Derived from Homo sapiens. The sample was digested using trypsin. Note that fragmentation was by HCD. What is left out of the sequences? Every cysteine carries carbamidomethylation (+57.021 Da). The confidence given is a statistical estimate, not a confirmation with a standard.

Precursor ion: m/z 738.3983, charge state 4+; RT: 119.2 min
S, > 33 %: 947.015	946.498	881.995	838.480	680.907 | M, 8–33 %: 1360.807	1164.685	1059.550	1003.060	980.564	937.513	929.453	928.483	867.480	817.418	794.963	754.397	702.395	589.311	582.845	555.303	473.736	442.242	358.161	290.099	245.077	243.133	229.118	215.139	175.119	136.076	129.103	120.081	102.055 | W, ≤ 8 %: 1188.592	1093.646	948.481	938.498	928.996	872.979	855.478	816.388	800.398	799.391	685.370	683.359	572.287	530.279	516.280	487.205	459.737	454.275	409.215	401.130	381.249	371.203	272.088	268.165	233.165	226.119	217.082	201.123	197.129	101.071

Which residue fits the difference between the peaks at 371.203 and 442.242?
A difference of 71.039 is observed; it matches alanine (A), residue mass 71.037.

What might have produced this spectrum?
NKQAFLDELESSDLPVALLLAQHKDR
Assignment confidence: firm, 99%

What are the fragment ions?
680.907 (y12(2+)), 881.995 (y16(2+)), 838.480 (y15(2+)), 794.963 (y14(2+)), 120.081 (imm. F), 937.513 (y17-18(2+)), 754.397 (y6), 867.480 (y7), 702.395 (b6), 589.311 (b5), 245.077 (int(DE)), 1360.807 (y12), 817.418 (b7), 175.119 (y1), 980.564 (y8), 102.055 (imm. E), 243.133 (int(EL)), 358.161 (int(LDE)), 1059.550 (b9), 290.099 (int(SSD)), 442.242 (b4), 473.736 (b8(2+)), 582.845 (y10(2+)), 1164.685 (y10), 1003.060 (y18(2+)), 555.303 (y4), 215.139 (int(EL-28)), 229.118 (int(LD)), 409.215 (b7(2+)), 1093.646 (y9), 683.359 (y5), 217.082 (int(ES)), 268.165 (int(PVA)), 197.129 (int(PV)), 454.275 (y12(3+)), 381.249 (int(LPVA)), 572.287 (b5-17), 800.398 (b7-17), 226.119 (b2-17), 487.205 (int(DELE)), 685.370 (b6-17), 371.203 (b3), 1188.592 (b10), 101.071 (imm. Q), 201.123 (int(LD-28)), 272.088 (int(SSD-18)), 530.279 (b9(2+))